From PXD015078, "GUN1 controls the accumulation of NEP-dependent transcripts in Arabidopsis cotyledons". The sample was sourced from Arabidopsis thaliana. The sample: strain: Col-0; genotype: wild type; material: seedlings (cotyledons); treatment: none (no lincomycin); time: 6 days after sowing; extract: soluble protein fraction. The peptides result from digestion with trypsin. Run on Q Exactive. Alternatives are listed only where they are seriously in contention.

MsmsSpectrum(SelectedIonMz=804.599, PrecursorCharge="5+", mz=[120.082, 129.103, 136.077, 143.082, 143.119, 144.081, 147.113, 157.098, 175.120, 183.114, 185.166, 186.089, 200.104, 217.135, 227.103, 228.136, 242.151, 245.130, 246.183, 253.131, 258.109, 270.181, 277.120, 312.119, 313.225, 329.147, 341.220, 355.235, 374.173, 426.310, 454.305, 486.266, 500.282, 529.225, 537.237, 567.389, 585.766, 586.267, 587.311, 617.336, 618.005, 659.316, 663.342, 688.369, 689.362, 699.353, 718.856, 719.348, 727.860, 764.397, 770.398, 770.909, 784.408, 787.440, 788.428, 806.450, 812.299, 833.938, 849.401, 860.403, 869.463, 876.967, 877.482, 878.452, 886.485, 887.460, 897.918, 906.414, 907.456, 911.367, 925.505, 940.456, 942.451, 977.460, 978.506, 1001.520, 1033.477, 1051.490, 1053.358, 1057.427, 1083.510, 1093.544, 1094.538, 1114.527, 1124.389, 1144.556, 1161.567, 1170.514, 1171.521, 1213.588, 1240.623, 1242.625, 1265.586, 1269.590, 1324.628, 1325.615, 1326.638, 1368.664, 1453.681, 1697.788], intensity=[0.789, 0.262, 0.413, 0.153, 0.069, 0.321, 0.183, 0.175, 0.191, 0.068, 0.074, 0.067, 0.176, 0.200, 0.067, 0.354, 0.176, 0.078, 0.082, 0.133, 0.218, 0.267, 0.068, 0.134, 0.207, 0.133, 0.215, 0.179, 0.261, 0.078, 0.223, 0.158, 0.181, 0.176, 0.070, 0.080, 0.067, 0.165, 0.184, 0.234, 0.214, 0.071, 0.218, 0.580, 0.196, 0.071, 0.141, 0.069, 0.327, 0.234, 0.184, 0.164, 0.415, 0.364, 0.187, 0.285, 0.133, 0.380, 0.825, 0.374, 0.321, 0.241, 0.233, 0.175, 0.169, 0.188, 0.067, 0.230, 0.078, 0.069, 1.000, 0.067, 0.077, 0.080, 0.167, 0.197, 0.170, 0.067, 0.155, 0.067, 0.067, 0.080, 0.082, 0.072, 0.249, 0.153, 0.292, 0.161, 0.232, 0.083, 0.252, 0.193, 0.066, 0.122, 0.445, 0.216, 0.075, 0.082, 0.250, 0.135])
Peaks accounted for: {"147.113": "y1 +K", "486.266": "y4 +TTH", "587.311": "y5 +T", "688.369": "y6 +T", "787.440": "y7 +V", "886.485": "y8 +V", "1001.520": "y9 +D", "1161.567": "y10 +C(cam)", "1324.628": "y11 +Y", "1453.681": "y12 +E", "1697.788": "y14 +PF", "849.401": "y14++", "906.414": "y15++ +N", "977.460": "y17++ +AA", "157.098": "b2 +VG", "228.136": "b3 +A", "341.220": "b4 +L", "454.305": "b5 +L", "567.389": "b6 +L", "699.353": "b13++", "727.860": "b14++ +G", "784.408": "b15++ +L", "833.938": "b16++ +V", "869.463": "b17++ +A", "770.398": "y7-NH3", "1144.556": "y10-NH3", "897.918": "y15-NH3++", "1033.477": "y18-NH3++", "718.856": "b14-H2O++", "129.103": "a2", "313.225": "a4", "426.310": "a5", "143.082": "int. AA", "186.089": "int. AN", "200.104": "int. AQ", "217.135": "int. PF-CO", "242.151": "int. GAL", "245.130": "int. PF", "258.109": "int. QE", "270.181": "int. GLV", "277.120": "int. FE", "329.147": "int. AQE", "355.235": "int. GALL", "374.173": "int. PFE", "537.237": "int. PFEY", "812.299": "int. PFEYC(cam)D", "120.082": "Imm-F", "136.077": "Imm-Y"}
Peptide candidates: {"VGALLLC(cam)DM(ox)AHISGLVAAQEAANPFEYC(cam)DVVTTTTHK": "99%"}
Formula: C174H276N46O57S3
Backbone bonds with an ion: 23 of 36
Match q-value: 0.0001
Observed mass: 4017.959 Da
Order not fixed by the main ion series: V1-G2, C7-S13, A18-E20, P24-F25, T34-H36